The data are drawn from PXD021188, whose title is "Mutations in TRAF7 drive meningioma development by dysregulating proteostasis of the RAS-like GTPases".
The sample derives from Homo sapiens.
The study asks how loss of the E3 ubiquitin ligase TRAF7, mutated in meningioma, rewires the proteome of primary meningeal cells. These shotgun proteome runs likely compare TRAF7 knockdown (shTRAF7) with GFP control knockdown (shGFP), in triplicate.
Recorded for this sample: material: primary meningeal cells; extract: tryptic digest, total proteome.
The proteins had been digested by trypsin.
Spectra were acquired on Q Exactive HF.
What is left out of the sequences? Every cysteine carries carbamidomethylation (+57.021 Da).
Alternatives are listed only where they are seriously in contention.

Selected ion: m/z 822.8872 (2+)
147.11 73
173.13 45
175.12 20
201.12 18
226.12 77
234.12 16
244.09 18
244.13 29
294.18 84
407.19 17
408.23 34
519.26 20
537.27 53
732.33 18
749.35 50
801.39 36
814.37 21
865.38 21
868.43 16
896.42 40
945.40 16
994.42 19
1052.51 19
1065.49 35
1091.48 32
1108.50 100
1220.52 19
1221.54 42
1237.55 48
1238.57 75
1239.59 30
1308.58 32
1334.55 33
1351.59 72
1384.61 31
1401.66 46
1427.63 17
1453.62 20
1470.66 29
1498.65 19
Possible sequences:
1) RSKFTCACPDQFK (prob. 0.90)
Mods: only the fixed ones
Molecular formula: C70H109N21O21S2
Cleavages seen: 5 of 12
Species: Homo sapiens
Stretches of unproven order: R1-S2, K3-C6, A7-P9, D10-Q11
Labelled peaks: 147.11 = y1, 244.09 = DQ internal, 294.18 = y2, 519.26 = y4-H2O, 537.27 = y4, 814.37 = precursor-NH3^2+, 865.38 = y7, 994.42 = b8-NH3, 1091.48 = b9-NH3, 1108.50 = b9, 1334.55 = b11-NH3, 1351.59 = b11, 1384.61 = y11-NH3, 1401.66 = y11, 1470.66 = y12-H2O, 1498.65 = b12